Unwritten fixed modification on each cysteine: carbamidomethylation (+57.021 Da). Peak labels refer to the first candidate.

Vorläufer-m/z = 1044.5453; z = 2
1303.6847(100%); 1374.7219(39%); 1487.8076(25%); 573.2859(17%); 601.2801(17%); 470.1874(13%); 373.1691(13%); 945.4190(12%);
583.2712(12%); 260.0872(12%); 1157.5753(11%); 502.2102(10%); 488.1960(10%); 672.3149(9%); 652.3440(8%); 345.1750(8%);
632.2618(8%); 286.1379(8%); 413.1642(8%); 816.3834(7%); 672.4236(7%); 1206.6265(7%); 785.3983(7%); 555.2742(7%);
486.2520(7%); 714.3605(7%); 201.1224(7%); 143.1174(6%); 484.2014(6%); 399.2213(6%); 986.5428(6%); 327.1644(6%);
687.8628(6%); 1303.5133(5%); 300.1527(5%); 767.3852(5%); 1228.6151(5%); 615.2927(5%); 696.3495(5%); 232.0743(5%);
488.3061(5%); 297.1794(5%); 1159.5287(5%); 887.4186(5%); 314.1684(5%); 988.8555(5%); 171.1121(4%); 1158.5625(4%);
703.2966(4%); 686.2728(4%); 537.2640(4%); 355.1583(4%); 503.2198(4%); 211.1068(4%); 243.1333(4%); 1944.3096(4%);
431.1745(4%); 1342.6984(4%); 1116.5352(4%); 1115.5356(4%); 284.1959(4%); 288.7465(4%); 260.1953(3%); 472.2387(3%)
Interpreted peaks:
int. GI-CO: 143.1174
int. GI: 171.1121
a2: 201.1224
b2-H2O: 211.1068
int. LE: 243.1333
int. SDG: 260.0872
y2: 260.1953
int. GII: 284.1959
int. DGI: 286.1379
int. EAL: 314.1684
int. SDGI: 373.1691
int. DGII: 399.2213
b4-H2O: 413.1642
b4: 431.1745
b5-H2O: 470.1874
b5: 488.1960
y4: 488.3061
int. PGYNA: 503.2198
a6: 573.2859
b6-H2O: 583.2712
b6: 601.2801
int. PGYNAE: 632.2618
y12(2+): 652.3440
y6: 672.4236
y13(2+): 687.8628
b7-H2O: 696.3495
b7: 714.3605
b8-H2O: 767.3852
b8: 785.3983
y9: 986.5428
y11: 1206.6265
y12: 1303.6847
y13: 1374.7219
y14: 1487.8076
Best hit: EVSDGIIAPGYNAEALEVLK (near certain)
Molecular formula: C93H150N22O32
Calculated mass: 2087.0787 Da
Precursor mass error: -1.2 ppm
Intensity explained: 70%
Bonds covered: 10 of 19
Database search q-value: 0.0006
From protein: Bifunctional purine biosynthesis protein ATIC (LOC116304669, A0A6P8ITK9)
Neutral mass: 2087.076 Da
Order not fixed by the main ion series: E1-D4, G10-Y11, N12-E14, A15-L16, E17-V18, L19-K20

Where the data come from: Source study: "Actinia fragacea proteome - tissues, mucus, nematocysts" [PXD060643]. The sample comes from Actinia fragacea. Proteome survey of the sea anemone Actinia fragacea, comparing the venomous nematocyst extract with four tissues (acrorhagi, tentacles, mesenteric filaments, column) and mucus secretion. Nematocysts were isolated from pooled tentacles of specimen batches, and tissues and mucus were dissected from three specimens, to catalogue toxins, antimicrobial peptides and other bioactive proteins. Experimental condition: extract: SDT buffer protein extract, trypsin digest. The digest was prepared with trypsin. Instrument for these spectra: Q Exactive HF.